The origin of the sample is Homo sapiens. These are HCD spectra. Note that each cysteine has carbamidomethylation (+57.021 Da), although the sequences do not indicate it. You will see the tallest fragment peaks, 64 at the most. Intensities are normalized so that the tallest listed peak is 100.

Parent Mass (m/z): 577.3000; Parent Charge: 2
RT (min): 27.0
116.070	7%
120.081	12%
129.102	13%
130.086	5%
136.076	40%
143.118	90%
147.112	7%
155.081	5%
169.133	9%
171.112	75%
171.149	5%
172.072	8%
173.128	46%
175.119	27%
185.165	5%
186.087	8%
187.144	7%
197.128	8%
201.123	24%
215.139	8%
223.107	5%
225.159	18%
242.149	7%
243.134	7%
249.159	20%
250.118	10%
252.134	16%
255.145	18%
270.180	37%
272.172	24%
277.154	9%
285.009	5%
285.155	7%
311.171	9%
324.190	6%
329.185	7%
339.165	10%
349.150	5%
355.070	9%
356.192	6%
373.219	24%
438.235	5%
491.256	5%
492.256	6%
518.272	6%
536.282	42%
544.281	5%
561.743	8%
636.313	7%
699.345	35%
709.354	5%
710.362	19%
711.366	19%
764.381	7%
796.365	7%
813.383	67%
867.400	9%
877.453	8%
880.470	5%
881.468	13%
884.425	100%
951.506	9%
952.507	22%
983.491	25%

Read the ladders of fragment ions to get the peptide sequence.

Precursor m/z 577.3000 at 2+ works out to 1152.585 Da neutral mass.

y series, reading in from the C-terminus, initial value water plus a proton (19.018):
y1 175.119: +156.101 = R
y2 272.172: +97.053 = P
y3 373.219: +101.047 = T
y4 536.282: +163.063 = Y
y5 699.345: +163.063 = Y
y6 813.383: +114.038 = N
y7 884.425: +71.042 = A
y8 983.491: +99.066 = V
From the final y ion to the full peptide (MH+): 170.10 = a gap that could be A + V, or G + L/I

With a proton (1.007) as the starting point, the b ladder from the N-terminus reads:
b2 171.112: +170.105 = a gap that could be A + V, or G + L/I
b3 270.180: +99.068 = V

From these steps alone: <170.105>VANYYTPR.

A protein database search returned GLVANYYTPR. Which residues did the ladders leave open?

GL weighs 170.106, for the gap of 170.105.
Peptide mass: 1152.593 Da (calculated).

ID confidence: 90%
Ion assignments:
| m/z | ion |
|---|---|
| 136.076 | Y immonium |
| 143.118 | a2 |
| 171.112 | b2 |
| 175.119 | y1 |
| 186.087 | internal-AN |
| 255.145 | y2-NH3 |
| 270.180 | b3 |
| 272.172 | y2 |
| 285.155 | internal-VAN |
| 349.150 | internal-ANY |
| 356.192 | y3-NH3 |
| 373.219 | y3 |
| 438.235 | b5-NH3 |
| 518.272 | y4-H2O |
| 536.282 | y4 |
| 699.345 | y5 |
| 796.365 | y6-NH3 |
| 813.383 | y6 |
| 867.400 | y7-NH3 |
| 884.425 | y7 |
| 983.491 | y8 |